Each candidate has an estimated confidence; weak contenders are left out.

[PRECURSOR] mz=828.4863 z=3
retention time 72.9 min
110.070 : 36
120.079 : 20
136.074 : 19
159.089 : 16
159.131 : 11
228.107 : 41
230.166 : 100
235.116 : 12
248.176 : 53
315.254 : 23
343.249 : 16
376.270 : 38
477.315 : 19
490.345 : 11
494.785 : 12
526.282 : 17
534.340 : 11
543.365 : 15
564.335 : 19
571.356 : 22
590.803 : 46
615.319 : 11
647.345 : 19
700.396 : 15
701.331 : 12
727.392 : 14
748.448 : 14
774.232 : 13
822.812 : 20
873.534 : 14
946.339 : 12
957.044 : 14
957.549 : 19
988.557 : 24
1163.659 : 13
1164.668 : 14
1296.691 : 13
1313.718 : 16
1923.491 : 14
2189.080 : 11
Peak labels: 230.166 is whole tag, 315.254 is a1, 343.249 is b1, 376.270 is y1, 494.785 is y6 2+, 543.365 is a3, 571.356 is b3, 700.396 is b4, 748.448 is b9 2+, 822.812 is prec-NH3 3+, 873.534 is y5, 957.044 is y12 2+, 957.549 is y12 2+ M+1, 988.557 is y6, 1296.691 is y9-NH3, 1313.718 is y9
Best match: (tmt)-ILDEIK(tmt)PLDDLNNRK(tmt), near certain
Modifications: a TMT 6/10/11-plex tag on the N-terminus, a TMT 6/10/11-plex tag on K6 and a TMT 6/10/11-plex tag on K15
Calculated mass: 2482.4728 Da
Precursor error: -14.4 ppm
Matched intensity: 45%
Bond coverage: 7 of 14
Protein match: Sodium channel protein type 1 subunit alpha (Scn1a, A2APX8)
Location: 1044-1058
Stretches of unproven order: L2-D3, I5-K6, P7-D9, L11-R14

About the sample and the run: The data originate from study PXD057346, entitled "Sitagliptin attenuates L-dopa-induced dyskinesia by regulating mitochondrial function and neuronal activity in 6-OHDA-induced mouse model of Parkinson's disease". The sample derives from Mus musculus. Recorded for this sample: run type: fraction series; material: striatum; mixed conditions: vehicle + L-dopa and sitagliptin + L-dopa; fraction: fraction 07. The peptides result from digestion with trypsin. Instrument: Orbitrap Exploris 240; fragmentation: HCD.